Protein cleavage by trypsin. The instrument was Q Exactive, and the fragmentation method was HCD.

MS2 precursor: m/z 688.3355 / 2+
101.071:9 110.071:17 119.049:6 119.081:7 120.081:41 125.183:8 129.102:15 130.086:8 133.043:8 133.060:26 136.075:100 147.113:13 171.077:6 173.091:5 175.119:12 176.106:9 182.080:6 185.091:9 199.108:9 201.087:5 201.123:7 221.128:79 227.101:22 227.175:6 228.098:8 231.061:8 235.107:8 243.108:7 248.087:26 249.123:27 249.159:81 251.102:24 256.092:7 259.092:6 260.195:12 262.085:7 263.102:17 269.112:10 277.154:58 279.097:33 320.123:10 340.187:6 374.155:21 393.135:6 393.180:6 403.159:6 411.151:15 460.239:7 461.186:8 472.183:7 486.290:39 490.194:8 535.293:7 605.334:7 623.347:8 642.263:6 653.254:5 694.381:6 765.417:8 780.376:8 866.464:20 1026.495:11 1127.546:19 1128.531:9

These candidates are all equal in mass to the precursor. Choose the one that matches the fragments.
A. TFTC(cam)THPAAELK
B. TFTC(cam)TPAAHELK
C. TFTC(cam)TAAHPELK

Result: C, TFTC(cam)TAAHPELK.

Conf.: 99%
Matched peaks:
m/z 110.071: immonium H
m/z 120.081: immonium F
m/z 129.102: y1-H2O
m/z 130.086: y1-NH3
m/z 133.043: immonium C(cam)
m/z 147.113: y1
m/z 221.128: a2
m/z 249.123: b2
m/z 260.195: y2
m/z 340.187: int PEL
m/z 486.290: y4
m/z 605.334: y5-H2O
m/z 623.347: y5
m/z 694.381: y6
m/z 765.417: y7
m/z 866.464: y8
m/z 1026.495: y9
m/z 1127.546: y10